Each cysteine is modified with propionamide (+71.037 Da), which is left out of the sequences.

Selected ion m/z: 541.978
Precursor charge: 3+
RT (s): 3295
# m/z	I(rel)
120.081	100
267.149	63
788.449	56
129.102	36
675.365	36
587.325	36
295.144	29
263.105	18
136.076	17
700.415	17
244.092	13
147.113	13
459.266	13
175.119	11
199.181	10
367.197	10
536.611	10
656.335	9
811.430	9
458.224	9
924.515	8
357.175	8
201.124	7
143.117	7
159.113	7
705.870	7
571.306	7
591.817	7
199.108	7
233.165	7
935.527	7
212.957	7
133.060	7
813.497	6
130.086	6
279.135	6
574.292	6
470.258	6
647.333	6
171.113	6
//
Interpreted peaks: 587.33 y5; 700.42 y6; 244.09 b2; 459.27 y4; 175.12 y1; 811.43 b7; 924.52 b8; 357.18 b3; 813.50 y7
Candidate: DQLKPTQLLQNVAR - 0.99
Modifications: none | Chemical formula: C70H122N22O22 | Bonds covered: 7 of 13 | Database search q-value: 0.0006 | Species: Bos taurus | Neutral mass: 1622.912 Da | Residues whose order the peaks leave open: D1-Q2, K4-Q7, N11-A13

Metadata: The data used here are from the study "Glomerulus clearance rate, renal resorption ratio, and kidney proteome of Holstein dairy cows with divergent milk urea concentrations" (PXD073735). The sample was obtained from Bos taurus. Experimental condition: strain: German Holstein; material: kidney cortex and medulla; medium: total mixed ration, 15% crude protein. Digest: trypsin. Instrument | Q Exactive HF.